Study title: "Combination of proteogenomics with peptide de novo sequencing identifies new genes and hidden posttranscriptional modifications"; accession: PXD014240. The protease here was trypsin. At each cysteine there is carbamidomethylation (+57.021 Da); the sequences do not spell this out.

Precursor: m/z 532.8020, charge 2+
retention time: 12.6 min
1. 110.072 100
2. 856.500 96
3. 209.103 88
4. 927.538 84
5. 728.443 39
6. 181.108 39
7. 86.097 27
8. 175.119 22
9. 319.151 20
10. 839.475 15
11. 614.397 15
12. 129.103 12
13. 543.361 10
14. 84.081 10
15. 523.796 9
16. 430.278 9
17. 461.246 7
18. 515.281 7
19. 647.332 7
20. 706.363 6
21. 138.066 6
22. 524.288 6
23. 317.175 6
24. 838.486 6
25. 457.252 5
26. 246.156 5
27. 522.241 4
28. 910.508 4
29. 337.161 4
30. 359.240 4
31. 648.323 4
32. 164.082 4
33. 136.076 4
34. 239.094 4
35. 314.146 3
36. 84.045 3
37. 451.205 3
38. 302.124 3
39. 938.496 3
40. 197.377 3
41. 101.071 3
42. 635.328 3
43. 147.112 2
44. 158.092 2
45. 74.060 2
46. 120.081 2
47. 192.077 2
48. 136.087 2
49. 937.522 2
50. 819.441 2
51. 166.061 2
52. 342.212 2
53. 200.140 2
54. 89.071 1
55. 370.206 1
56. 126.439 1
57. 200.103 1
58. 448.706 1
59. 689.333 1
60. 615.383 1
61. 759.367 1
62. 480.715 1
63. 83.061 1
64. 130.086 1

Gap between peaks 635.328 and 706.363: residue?
The residue matching the gap of 71.035 is alanine (A), residue mass 71.037.

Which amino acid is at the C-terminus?
Arginine, written R.

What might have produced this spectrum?
HAQNALALAR
Certainty: firm

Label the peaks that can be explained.
110.07 -> Imm-H; 856.50 -> y8; 209.10 -> b2; 927.54 -> y9; 728.44 -> y7; 181.11 -> a2; 86.10 -> Imm-L/I; 175.12 -> y1; 319.15 -> b3-18; 839.48 -> y8-17; 614.40 -> y6; 543.36 -> y5; 523.80 -> p-18^2; 430.28 -> y4; 706.36 -> b7; 524.29 -> p-17^2; 246.16 -> y2; 522.24 -> b5; 910.51 -> y9-17; 337.16 -> b3; 359.24 -> y3; 314.15 -> internal AQN; 84.05 -> Imm-Q-17; 451.21 -> b4; 101.07 -> Imm-Q; 635.33 -> b6; 158.09 -> y1-17; 819.44 -> b8; 342.21 -> y3-17; 370.21 -> internal NALA; 200.10 -> internal AQ; 689.33 -> b7-17

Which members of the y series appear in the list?
y1, y2, y3, y4, y5, y6, y7, y8 and y9.

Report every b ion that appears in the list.
b2, b3, b4, b5, b6, b7 and b8.